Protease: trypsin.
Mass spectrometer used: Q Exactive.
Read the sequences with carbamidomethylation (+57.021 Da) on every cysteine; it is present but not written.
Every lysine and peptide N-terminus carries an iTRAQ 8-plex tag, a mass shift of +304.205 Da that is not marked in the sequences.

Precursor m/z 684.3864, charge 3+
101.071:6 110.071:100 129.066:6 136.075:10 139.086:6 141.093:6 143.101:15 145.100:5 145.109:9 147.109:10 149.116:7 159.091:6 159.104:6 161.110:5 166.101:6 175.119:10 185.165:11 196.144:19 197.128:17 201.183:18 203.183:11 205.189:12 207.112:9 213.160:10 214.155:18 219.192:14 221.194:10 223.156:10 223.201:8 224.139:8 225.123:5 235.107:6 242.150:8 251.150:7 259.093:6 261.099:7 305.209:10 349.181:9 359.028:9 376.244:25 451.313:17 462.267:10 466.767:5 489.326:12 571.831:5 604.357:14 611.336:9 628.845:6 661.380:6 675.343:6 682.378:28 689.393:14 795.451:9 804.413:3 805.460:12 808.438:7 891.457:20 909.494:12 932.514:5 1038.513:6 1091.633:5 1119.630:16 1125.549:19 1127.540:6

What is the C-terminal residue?
Lysine, symbol K.

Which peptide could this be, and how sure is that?
#1 ALN[Deamidated]GFTPLHIACK (0.99)

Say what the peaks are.
110.07 -> imm H; 305.21 -> cleaved tag; 376.24 -> b1; 451.31 -> y1; 466.77 -> y5++; 489.33 -> b2; 571.83 -> y7++; 604.36 -> b3; 611.34 -> y2; 628.85 -> b9++; 661.38 -> b4; 682.38 -> y3; 795.45 -> y4; 808.44 -> b5; 909.49 -> b6; 932.51 -> y5; 1091.63 -> a8; 1119.63 -> b8

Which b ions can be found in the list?
b1, b2, b3, b4, b5, b6, b8 and b9.